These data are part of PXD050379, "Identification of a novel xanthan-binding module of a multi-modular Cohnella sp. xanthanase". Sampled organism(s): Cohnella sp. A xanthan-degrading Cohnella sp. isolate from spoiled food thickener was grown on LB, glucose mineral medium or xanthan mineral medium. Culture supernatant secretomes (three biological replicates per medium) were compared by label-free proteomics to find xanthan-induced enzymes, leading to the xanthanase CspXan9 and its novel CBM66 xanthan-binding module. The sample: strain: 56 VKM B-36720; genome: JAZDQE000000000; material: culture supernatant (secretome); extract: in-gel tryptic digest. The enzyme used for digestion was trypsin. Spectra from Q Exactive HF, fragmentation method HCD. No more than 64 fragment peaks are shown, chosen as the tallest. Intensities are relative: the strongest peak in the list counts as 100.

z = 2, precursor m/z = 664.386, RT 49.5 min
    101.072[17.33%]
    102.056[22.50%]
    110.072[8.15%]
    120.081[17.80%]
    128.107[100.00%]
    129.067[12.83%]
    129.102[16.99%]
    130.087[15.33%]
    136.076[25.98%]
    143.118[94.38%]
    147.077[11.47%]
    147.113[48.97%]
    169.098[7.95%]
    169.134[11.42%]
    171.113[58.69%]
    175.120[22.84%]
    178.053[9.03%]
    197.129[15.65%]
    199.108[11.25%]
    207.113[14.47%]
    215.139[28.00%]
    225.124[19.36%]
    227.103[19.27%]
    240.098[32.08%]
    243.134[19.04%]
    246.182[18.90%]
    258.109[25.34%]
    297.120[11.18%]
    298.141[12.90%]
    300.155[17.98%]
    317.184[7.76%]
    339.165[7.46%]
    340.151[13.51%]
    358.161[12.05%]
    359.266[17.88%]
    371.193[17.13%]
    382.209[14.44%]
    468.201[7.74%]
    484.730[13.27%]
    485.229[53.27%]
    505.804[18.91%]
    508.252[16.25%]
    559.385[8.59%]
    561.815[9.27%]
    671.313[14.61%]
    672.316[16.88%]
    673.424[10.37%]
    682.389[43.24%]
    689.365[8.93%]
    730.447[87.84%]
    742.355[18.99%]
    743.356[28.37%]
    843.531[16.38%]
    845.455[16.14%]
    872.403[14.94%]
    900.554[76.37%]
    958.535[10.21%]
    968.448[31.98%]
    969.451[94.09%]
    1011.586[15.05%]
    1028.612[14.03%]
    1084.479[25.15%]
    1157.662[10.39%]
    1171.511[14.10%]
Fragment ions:
  147.113 y1
  246.182 y2
  359.266 y3
  559.385 y5
  673.424 y6
  730.447 y7
  843.531 y8
  900.554 y9
  1028.612 y10
  1157.662 y11
  171.113 b2
  300.155 b3
  129.102 y1-H2O
  130.087 y1-NH3
  1011.586 y10-NH3
  505.804 y10-H2O++
  143.118 a2
  371.193 internal IEQ
  101.072 imm Q
  102.056 imm E
ID: GIEQGIGNSILVK
Confidence: almost certain, 99%
Elemental formula: C58H102N16O19 | Intensity explained: 39% | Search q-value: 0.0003 | Precursor neutral mass: 1326.757 Da